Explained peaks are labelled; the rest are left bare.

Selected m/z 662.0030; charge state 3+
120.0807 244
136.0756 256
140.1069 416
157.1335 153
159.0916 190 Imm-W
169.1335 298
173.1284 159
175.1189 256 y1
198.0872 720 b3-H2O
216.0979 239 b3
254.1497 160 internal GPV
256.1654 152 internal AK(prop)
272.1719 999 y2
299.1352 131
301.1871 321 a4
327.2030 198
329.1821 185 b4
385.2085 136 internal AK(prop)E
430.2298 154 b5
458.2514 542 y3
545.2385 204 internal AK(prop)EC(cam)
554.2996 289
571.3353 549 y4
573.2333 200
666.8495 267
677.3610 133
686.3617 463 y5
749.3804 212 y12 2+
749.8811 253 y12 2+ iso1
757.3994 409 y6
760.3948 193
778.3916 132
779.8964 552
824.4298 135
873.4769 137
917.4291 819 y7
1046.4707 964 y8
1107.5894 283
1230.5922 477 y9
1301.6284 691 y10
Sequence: GSAITGPVAK(prop)EC(cam)ADLWPR
Chance of being right: 90%
Modified residues: propionylation on K10 and carbamidomethylation on C12
Chemical formula: C87H138N24O27S
Calculated monoisotopic mass: 1982.9884 Da
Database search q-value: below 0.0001
Protein: Large ribosomal subunit protein uL14 (RPL23, P62829)
Residues: 114-131
Order taken from the database: G1-A3, P7-V8

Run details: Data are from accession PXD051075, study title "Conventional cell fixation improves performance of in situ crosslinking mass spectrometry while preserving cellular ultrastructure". Species listed for the study: Escherichia coli and Homo sapiens. Sample details: strain: A549; material: cells; treatment: 4% formaldehyde fixation; dose: 1 mM labeling reagent; time: 30 min labeling; medium: Ham's F-12K with 10% FBS. Digestion was done with trypsin. Mass spectrometer Orbitrap Eclipse, fragmentation HCD.